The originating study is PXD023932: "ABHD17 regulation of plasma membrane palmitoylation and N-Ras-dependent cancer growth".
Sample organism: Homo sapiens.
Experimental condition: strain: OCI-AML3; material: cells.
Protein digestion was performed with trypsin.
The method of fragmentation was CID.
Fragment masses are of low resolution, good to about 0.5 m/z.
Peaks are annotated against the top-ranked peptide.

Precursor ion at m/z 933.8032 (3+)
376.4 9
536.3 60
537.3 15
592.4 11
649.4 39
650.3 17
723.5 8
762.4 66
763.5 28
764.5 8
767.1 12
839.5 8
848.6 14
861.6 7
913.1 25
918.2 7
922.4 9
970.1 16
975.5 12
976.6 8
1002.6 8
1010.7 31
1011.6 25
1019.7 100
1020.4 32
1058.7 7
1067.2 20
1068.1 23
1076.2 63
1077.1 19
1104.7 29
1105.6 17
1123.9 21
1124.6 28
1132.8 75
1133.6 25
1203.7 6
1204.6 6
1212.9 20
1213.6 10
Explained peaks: y1 at 376.4; y2 at 536.3; y3 at 649.4; y4 at 762.4; y5 at 861.6; y6 at 975.5; b3 at 592.4; b11 2+ at 723.5; b12 2+ at 767.1; b13 2+ at 848.6; b14 2+ at 913.1; b15 2+ at 970.1; b16 2+ at 1019.7; b17 2+ at 1076.2; b18 2+ at 1132.8; b19 2+ at 1212.9; b13-H2O 2+ at 839.5; b16-H2O 2+ at 1010.7; b17-H2O 2+ at 1067.2; b19-H2O 2+ at 1203.7; a7 at 1002.6; y7 or y17 2+ at 1104.7; y2 13C at 537.3; y3 13C at 650.3; y4 13C at 763.5; y6 13C at 976.6
First choice: FSK[TMT6plex]PPEDDDANSYENVLIC[Carbamidomethyl]K[TMT6plex] (confidence 0.99)
Modified residues: a TMT 6/10/11-plex tag on K3, carbamidomethylation on C19 and a TMT 6/10/11-plex tag on K20; Chemical formula: C117[13C]8H193N27[15N]2O41S; Error: +1.4 ppm; Cleavages seen: 10 of 19; Taxon: Homo sapiens; Order not shown by the fragments: F1-K3, P4-N11